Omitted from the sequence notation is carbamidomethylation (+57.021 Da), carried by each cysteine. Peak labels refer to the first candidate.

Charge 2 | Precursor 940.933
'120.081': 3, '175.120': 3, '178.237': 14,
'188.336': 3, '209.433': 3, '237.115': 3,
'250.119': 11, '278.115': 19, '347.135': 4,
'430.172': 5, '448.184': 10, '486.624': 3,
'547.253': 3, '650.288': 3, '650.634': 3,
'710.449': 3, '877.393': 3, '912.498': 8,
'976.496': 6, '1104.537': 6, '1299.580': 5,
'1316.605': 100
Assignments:
  175.12 y1
  877.39 y8
  1316.61 y12
  278.12 b2
  1299.58 y12-NH3
  650.29 y12-NH3^2
  347.14 b3-H2O
  448.18 b4-H2O
  547.25 b5-H2O
  250.12 a2
  430.17 internal-SNNN
Peptide matches:
1) NYSTVPDLNASNNNAMR (0.90)
Bonds covered: 4 of 16; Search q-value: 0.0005; Protein match: Uncharacterized protein LOC113497335 (LOC113497335, A0A7E5VWE9); Taxon: Trichoplusia ni

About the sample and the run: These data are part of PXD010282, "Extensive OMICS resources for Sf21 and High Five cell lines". The study covers Spodoptera frugiperda and Trichoplusia ni. Experimental condition: strain: High Five; material: cells; extract: tryptic peptides, high pH reversed-phase prefractionated; method: MaxQuant Andromeda peak list, HCD FTMS. The peptides result from digestion with trypsin. Where isotope peaks gave a fragment's charge, it was converted to its singly charged m/z.